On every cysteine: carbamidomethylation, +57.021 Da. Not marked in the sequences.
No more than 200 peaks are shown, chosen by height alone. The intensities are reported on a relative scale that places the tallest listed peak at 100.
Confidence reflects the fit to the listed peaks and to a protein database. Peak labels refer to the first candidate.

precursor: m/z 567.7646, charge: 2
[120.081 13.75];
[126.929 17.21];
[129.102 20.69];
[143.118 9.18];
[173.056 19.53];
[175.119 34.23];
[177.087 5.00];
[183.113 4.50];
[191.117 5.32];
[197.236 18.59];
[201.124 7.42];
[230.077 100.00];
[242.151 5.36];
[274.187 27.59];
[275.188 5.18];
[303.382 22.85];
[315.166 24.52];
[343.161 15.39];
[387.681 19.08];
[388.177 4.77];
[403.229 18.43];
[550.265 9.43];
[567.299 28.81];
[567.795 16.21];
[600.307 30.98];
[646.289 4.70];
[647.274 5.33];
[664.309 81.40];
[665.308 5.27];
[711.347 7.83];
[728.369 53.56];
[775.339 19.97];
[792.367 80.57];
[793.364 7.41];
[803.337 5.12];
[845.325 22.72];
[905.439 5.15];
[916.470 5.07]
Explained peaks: 230.077 b3 | 664.309 y5 | 792.367 y6 | 728.369 y6-CH4SO | 175.119 y1 | 600.307 y5-CH4SO | 274.187 y2 | 315.166 a4 | 775.339 y6-NH3 | 173.056 b2 | 387.681 y6-H2O²⁺ | 403.229 y3 | 343.161 b4 | 550.265 y4 | 793.364 y6 isotope | 242.151 internal LQ | 665.308 y5 isotope | 275.188 y2 isotope | 388.177 y6-NH3²⁺
Suggested sequence: DGGLQNM(ox)EVR
Reliability: high
Modifications: oxidation on M7
Formula: C44H75N15O18S
Calculated monoisotopic mass: 1133.5135 Da
Error: +1.0 ppm
Intensity explained: 71%
Cleavages seen: 8 of 9
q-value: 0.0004
Organism: Stylophora pistillata
Observed mass: 1133.515 Da
Stretches of unproven order: D1-G2

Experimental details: Sampled organism(s): Stylophora pistillata. Recorded for this sample: material: whole body tissue; treatment: seawater pCO2 ~940 ppm; time: 62 days; medium: seawater at 28 C; method: Q Exactive HF, label-free. Enzyme: trypsin. Ion dissociation was performed by HCD.